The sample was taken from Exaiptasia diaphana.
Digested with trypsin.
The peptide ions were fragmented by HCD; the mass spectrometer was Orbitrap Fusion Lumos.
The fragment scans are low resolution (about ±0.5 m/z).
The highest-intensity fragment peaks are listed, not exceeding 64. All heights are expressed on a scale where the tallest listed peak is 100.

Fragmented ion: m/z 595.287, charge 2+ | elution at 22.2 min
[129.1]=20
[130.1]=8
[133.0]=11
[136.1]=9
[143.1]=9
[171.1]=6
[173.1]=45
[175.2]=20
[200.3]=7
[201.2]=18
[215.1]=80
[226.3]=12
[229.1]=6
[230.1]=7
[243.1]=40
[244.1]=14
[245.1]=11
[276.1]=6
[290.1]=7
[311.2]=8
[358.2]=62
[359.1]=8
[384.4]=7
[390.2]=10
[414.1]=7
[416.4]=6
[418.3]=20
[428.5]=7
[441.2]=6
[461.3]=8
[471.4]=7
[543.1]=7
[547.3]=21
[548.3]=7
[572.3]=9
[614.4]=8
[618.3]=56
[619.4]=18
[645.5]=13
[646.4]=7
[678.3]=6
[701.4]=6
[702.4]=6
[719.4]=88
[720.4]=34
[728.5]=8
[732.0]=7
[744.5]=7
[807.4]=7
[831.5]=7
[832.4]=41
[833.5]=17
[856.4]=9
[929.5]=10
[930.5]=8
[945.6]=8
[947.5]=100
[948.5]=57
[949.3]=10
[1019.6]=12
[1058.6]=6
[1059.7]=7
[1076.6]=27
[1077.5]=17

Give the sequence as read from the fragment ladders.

Since the precursor at m/z 595.287 has charge 2+, its neutral mass is 1188.559 Da.

Starting from water plus a proton (19.018), the y series reads from the C-terminus:
y1 175.2: +156.2 = R
y3 418.3: +243.1 = a gap (could be D + K/Q, or E + N, or G + W, or R + S, in either order)
y4 547.3: +129.0 = E
y5 618.3: +71.0 = A
y6 719.4: +101.1 = T
y7 832.4: +113.0 = L/I
y8 947.5: +115.1 = D
y9 1076.6: +129.1 = E
From the final y ion to the whole peptide (MH+): 113.0 = L/I

b ladder (N-terminus first), start = proton (1.007):
b2 243.1: +242.1 = a gap (could be E + L/I, or K/Q + N, in either order)
b3 358.2: +115.1 = D
b4 471.4: +113.2 = L/I
b5 572.3: +100.9 = T

So far the sequence reads LEDLTAE{243.1}R, with masses in place of the unread parts. Each L may be isoleucine.

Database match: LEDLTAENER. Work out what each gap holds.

The gap of 243.1 is NE, calculated 243.086.
The whole peptide comes to 1188.562 Da, against 1188.559 measured.

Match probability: 99%
Fragment matches: 947.5 -> y8 | 719.4 -> y6 | 215.1 -> a2 | 358.2 -> b3 | 948.5 -> y8 isotope | 618.3 -> y5 | 832.4 -> y7 | 243.1 -> b2 | 720.4 -> y6 isotope | 1076.6 -> y9 | 547.3 -> y4 | 418.3 -> y3 | 175.2 -> y1 | 619.4 -> y5 isotope | 1077.5 -> y9 isotope | 833.5 -> y7 isotope | 929.5 -> y8-H2O | 572.3 -> b5 | 359.1 -> b3 isotope | 744.5 -> a7 | 471.4 -> b4 | 548.3 -> y4 isotope | 1058.6 -> y9-H2O | 701.4 -> y6-H2O